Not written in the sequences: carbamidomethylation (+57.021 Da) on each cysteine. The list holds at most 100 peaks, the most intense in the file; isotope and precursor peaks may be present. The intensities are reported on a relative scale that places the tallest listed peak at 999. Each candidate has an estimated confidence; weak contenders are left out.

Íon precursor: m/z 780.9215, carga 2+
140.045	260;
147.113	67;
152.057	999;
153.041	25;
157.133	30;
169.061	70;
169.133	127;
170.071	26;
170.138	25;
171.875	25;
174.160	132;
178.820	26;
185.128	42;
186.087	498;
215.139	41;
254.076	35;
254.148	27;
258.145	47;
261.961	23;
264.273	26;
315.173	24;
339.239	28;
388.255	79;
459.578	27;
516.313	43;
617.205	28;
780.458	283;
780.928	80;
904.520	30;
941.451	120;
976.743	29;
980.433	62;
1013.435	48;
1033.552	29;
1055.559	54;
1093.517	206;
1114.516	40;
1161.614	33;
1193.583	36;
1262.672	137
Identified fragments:
  186.087 b2
  1262.672 y10
  388.255 y3
  169.061 b2-17
  147.113 y1
  258.145 y2-17
  516.313 y4
  1161.614 y9
  904.520 y7
Candidate sequences: {"GQITQEQFLQLQK": "99%"}
PTMs: none
Chemical formula: C69H113N19O22
Theoretical neutral mass: 1559.8308 Da
Precursor error: -1.5 ppm
Cleavages seen: 7 of 12
Order not fixed by the main ion series: G1-Q2, Q5-E6, Q7-L9, L11-Q12

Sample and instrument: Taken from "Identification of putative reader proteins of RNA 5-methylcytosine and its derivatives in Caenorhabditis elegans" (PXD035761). The analysed material came from Caenorhabditis elegans. The proteins underwent trypsin digestion. MS instrument: Q Exactive. Fragment peaks have been charge-reduced to 1+ wherever their charge could be determined.